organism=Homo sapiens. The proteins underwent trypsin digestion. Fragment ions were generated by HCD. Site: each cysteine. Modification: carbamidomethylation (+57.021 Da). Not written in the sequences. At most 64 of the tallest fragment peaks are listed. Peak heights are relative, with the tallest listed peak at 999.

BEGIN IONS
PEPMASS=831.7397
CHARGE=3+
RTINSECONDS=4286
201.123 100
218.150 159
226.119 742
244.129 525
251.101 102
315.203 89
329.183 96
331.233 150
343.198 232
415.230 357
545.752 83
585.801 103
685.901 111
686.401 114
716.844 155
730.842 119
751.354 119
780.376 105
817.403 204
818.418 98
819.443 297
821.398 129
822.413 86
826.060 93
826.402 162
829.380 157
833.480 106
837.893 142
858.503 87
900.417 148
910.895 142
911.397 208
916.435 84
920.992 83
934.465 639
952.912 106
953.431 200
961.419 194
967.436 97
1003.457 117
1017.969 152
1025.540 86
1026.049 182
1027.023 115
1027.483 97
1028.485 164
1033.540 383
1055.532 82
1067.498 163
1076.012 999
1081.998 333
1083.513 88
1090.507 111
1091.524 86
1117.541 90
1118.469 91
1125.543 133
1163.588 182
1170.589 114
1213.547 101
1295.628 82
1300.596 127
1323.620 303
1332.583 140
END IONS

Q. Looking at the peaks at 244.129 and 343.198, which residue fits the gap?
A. Gap: 99.069 | Match: valine (V) | Residue mass: 99.068

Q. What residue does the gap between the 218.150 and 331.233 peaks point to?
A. With a residue mass of 113.084, leucine or isoleucine (L/I) matches the gap of 113.083.

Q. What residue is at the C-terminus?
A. K, lysine.

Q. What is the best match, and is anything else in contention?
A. [Carbamyl]-SLVPFREYQCHVDSCLQLAK (0.99)

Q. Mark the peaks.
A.
ion	m/z
y(2)-NH3	201.123
y(2)	218.150
b(2)-H2O	226.119
b(2)	244.129
a(3)	315.203
y(3)	331.233
b(3)	343.198
y(10)^2+	585.801
b(11)^2+	730.842
b(12)^2+	780.376
y(7)	819.443
internal-PFREYQ	821.398
precursor-NH3^3+	826.060
b(13)-NH3^2+	829.380
b(13)^2+	837.893
y(8)	934.465
b(15)-NH3^2+	952.912
b(15)^2+	961.419
b(16)^2+	1017.969
y(16)^2+	1027.483
y(9)	1033.540
y(17)-NH3^2+	1067.498
y(17)^2+	1076.012
b(17)^2+	1081.998
y(18)^2+	1125.543
b(9)	1163.588
y(10)	1170.589
a(10)	1295.628
b(10)	1323.620

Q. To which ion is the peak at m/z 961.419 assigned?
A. The signal at m/z 961.419 is annotated b(15)^2+: the first 15 residues (SLVPFREYQCHVDSC), charge 2+.

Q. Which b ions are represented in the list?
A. b2, b3, b9, b10, b11, b12, b13, b15, b16 and b17.